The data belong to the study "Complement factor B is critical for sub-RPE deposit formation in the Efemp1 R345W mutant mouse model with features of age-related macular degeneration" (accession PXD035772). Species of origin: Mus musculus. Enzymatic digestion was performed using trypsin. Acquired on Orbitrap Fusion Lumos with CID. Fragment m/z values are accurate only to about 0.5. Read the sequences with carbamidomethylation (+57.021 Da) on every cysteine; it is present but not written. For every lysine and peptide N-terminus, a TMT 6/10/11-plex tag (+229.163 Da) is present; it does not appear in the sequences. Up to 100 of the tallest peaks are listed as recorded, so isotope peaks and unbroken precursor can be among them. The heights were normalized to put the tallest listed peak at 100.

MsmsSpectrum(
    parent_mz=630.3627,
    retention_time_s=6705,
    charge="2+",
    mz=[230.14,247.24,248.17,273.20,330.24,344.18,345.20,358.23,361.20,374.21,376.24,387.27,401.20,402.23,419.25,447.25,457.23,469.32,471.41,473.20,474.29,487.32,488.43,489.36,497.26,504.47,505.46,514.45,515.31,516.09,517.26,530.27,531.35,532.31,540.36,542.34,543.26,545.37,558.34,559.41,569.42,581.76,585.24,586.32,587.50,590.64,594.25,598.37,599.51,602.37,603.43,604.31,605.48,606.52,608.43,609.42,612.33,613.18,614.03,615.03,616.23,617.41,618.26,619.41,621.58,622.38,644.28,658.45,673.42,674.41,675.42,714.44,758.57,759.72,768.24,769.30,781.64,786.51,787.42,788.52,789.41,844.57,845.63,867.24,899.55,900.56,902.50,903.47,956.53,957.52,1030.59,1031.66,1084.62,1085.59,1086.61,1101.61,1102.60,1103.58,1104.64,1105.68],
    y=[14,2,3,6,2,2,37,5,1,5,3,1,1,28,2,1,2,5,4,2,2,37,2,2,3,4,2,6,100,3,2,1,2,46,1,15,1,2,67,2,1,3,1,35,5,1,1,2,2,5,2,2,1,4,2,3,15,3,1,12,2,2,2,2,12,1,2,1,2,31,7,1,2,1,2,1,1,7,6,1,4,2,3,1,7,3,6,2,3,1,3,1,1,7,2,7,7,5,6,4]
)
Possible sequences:
#1 QLDSIIGER (prob. 70%)
#2 QLDSLLGER (prob. 25%)
Mass alone cannot separate the I and L versions.
Observed mass: 1258.711 Da
Peak identities for the leading candidate: 358.23 -> b1, 471.41 -> b2, 558.34 -> a3, 586.32 -> b3, 621.58 -> parent-H2O 2+, 673.42 -> b4, 674.41 -> y6, 675.42 -> y6 M+1, 786.51 -> b5, 789.41 -> y7, 899.55 -> b6, 900.56 -> b6 M+1, 902.50 -> y8, 903.47 -> y8 M+1, 956.53 -> b7, 957.52 -> b7 M+1, 1085.59 -> b8, 1086.61 -> b8 M+1